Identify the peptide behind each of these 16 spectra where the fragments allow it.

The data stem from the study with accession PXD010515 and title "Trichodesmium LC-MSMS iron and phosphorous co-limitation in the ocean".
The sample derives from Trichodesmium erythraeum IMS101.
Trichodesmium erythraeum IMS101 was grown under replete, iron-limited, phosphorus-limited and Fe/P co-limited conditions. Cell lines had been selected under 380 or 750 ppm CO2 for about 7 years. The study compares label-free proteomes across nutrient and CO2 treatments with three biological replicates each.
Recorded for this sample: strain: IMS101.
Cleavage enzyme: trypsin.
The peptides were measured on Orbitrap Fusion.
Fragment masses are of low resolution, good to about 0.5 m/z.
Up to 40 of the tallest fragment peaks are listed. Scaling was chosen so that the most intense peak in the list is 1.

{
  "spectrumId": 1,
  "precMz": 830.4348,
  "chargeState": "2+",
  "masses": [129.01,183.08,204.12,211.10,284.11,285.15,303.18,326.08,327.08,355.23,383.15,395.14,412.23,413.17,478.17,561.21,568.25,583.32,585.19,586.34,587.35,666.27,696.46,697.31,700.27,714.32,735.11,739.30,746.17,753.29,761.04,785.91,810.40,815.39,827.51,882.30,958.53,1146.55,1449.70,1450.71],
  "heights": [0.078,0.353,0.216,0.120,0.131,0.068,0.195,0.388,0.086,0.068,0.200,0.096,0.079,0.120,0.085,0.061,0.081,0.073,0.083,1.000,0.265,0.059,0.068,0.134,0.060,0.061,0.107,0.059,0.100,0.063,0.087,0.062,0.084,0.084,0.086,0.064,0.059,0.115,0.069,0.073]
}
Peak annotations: no ion series assigned
Peptide: no confident match

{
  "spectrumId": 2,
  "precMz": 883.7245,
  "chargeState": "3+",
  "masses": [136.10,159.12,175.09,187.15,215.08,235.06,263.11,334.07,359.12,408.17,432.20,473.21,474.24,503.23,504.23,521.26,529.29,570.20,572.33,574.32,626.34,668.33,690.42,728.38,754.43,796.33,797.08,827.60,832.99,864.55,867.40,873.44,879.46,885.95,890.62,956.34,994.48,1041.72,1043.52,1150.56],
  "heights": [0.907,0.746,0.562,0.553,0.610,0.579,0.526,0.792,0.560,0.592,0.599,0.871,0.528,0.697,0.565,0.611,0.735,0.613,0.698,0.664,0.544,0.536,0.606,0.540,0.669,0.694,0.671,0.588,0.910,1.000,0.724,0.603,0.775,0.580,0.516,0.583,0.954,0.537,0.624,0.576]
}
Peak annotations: no ion series assigned
Peptide: unassigned

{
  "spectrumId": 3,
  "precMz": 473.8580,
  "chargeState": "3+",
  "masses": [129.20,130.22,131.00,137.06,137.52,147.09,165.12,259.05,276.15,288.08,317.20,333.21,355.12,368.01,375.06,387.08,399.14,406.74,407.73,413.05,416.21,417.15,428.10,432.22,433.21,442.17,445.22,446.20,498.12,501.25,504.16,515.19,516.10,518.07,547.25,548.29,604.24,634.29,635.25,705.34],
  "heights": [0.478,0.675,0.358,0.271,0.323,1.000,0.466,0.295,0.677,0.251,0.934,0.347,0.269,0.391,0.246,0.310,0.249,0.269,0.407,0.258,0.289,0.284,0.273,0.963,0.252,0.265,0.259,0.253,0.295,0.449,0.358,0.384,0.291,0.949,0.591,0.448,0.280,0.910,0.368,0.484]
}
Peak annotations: no ion series assigned
Peptide: no confident match

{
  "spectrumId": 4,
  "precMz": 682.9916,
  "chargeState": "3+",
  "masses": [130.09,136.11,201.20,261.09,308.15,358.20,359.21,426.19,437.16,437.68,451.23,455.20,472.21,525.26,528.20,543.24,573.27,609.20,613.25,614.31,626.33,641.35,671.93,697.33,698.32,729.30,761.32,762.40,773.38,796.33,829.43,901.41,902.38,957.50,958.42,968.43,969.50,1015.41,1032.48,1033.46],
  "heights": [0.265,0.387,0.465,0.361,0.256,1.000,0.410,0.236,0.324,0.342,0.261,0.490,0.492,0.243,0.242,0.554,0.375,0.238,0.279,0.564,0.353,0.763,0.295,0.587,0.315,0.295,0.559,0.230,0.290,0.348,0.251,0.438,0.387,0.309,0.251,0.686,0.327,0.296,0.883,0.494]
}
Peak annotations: no ion series assigned
Peptide: none found

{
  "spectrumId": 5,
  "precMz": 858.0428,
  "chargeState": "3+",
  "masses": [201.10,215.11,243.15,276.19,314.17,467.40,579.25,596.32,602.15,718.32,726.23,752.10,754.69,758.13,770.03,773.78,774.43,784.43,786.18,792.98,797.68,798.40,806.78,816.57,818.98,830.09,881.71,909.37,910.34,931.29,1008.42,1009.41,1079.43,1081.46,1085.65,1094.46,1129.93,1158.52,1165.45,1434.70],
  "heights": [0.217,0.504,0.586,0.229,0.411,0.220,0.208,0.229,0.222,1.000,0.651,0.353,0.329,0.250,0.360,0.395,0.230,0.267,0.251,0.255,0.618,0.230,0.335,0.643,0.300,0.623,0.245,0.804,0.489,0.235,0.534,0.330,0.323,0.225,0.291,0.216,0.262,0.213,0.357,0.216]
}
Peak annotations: no ion series assigned
Peptide: unidentified

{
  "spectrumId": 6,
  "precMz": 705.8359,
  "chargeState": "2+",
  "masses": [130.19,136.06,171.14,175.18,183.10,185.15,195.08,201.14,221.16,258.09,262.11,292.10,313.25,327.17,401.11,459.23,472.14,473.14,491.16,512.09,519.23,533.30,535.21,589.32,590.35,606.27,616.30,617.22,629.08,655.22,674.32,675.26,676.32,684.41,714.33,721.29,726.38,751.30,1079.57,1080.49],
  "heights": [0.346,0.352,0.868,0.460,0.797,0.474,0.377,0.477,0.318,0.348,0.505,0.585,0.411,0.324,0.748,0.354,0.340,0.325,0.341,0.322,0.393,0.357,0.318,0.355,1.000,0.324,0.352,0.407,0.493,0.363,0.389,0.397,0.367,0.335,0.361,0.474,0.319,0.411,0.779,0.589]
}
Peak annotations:
491.16	y4
201.14	b2
258.09	b3
606.27	b6
183.10	b2-H2O
136.06	Imm-Y
Peptide: LSGYQGSINFNNP
Est. probability: 90%
Elemental formula: C62H91N17O21
Intensity explained: 15%
Protein match: Vitamin K epoxide reductase (Tery_0104, Q11A69)

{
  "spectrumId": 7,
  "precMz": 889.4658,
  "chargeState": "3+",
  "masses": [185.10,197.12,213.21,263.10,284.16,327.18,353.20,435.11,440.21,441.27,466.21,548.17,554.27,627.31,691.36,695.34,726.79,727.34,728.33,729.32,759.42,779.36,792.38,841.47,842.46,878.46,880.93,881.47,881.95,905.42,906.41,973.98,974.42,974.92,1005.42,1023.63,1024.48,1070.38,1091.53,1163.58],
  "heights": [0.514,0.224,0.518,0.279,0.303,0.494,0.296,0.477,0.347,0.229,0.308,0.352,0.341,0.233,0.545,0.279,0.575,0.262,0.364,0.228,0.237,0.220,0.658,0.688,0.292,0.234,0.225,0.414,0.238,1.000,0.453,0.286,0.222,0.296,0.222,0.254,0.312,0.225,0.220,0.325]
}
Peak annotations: no ion series assigned
Peptide: unidentified

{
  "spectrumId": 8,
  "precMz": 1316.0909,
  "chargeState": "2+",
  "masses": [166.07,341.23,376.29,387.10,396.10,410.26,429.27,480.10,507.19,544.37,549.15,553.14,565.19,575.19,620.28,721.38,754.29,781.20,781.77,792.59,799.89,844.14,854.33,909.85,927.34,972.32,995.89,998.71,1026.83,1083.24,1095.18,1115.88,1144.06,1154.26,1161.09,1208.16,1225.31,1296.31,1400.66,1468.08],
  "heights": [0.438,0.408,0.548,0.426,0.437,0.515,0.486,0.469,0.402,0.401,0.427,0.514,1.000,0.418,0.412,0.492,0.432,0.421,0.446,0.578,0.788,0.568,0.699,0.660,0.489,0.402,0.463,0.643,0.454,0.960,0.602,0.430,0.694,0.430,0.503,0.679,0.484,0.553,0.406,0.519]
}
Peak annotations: no ion series assigned
Peptide: no confident match

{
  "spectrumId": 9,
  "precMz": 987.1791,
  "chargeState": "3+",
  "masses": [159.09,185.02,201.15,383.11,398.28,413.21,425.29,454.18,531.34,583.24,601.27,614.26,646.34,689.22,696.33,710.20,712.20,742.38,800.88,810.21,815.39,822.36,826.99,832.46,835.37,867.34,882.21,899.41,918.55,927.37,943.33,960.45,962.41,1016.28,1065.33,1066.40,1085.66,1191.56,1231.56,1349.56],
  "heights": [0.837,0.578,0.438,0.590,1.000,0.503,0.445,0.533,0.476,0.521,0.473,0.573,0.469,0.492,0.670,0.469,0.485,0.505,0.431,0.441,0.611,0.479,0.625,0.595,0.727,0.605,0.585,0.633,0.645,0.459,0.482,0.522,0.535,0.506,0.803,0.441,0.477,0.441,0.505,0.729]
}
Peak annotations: no ion series assigned
Peptide: unassigned

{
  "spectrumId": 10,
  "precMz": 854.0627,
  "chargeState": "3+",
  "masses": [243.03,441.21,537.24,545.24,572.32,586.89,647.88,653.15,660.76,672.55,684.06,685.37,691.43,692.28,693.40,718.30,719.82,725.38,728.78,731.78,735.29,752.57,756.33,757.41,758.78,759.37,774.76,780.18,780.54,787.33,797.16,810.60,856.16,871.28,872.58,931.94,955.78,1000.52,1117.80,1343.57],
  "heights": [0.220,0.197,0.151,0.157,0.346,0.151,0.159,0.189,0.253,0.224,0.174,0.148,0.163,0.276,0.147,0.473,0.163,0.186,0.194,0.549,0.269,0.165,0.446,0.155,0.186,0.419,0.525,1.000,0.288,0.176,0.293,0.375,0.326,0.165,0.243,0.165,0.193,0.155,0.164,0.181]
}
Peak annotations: no ion series assigned
Peptide: no reliable match

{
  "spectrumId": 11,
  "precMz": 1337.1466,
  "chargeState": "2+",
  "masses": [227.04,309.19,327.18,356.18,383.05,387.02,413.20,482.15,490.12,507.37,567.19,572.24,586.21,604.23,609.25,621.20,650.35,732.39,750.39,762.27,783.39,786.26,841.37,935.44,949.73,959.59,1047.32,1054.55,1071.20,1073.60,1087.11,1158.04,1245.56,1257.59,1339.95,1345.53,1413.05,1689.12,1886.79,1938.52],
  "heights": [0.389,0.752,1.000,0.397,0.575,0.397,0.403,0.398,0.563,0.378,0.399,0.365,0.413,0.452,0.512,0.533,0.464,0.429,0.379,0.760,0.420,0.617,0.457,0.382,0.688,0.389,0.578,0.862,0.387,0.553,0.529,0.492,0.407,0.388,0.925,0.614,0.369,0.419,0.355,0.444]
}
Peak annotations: no ion series assigned
Peptide: unknown

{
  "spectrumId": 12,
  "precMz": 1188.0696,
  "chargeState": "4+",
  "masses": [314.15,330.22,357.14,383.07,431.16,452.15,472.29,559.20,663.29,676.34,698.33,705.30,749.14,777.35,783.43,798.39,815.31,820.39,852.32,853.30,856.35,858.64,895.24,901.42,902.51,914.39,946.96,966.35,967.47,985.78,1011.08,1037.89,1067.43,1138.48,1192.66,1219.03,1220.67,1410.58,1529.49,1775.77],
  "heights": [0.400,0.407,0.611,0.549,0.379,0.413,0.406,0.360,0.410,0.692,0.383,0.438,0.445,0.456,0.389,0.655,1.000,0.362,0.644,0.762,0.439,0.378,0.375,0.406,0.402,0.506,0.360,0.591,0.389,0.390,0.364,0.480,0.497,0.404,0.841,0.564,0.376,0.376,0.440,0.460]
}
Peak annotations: no ion series assigned
Peptide: unknown

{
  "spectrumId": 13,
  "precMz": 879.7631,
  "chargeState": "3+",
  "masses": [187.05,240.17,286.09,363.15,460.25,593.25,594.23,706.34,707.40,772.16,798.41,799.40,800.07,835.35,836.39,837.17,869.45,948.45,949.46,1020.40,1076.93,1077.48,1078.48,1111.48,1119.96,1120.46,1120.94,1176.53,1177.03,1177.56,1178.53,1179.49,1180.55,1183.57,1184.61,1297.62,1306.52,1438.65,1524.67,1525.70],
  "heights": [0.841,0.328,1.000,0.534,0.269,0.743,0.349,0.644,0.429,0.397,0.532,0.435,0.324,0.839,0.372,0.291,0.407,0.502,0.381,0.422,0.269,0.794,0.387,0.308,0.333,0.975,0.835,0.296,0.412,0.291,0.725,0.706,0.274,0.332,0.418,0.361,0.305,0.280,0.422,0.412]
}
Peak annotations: no ion series assigned
Peptide: no reliable match

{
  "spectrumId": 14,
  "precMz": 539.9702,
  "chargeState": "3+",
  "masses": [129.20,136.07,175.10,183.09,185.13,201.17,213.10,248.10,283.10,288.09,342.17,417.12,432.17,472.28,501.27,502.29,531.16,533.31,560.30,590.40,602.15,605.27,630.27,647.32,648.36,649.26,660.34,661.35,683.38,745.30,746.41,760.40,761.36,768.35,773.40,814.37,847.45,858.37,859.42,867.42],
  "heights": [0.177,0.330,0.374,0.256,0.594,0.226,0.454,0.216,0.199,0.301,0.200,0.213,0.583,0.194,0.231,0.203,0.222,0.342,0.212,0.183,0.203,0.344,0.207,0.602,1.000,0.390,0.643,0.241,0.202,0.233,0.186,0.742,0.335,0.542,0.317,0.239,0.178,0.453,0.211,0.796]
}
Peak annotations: no ion series assigned
Peptide: no reliable match

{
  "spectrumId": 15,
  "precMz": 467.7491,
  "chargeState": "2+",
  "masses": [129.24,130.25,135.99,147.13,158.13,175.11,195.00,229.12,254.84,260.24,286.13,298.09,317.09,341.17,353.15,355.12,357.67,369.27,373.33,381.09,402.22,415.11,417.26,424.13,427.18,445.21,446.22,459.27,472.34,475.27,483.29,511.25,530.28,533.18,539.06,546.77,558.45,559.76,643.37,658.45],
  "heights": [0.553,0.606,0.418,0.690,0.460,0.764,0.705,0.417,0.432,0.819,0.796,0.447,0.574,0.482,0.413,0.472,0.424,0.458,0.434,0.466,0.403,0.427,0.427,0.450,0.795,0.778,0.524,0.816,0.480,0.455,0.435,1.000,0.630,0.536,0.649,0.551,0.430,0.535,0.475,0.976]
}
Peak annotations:
147.13	y1
260.24	y2
373.33	y3
472.34	y4
658.45	y6
Peptide: EM[Oxidation]GEVLLK
Est. probability: 85%
Elemental formula: C40H71N9O14S
Intensity explained: 15%
Protein match: 3-isopropylmalate dehydrogenase (leuB, Q10WI3)

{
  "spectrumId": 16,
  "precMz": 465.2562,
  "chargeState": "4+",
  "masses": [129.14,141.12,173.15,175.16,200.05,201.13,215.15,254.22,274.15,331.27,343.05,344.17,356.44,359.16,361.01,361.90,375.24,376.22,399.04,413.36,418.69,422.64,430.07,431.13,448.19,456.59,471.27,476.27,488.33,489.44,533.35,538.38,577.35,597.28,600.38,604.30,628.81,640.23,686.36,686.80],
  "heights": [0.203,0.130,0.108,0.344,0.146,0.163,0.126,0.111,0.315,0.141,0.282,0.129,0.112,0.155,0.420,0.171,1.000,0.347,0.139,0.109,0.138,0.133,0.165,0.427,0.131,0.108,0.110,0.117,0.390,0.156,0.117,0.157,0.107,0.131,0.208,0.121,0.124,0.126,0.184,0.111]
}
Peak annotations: no ion series assigned
Peptide: unknown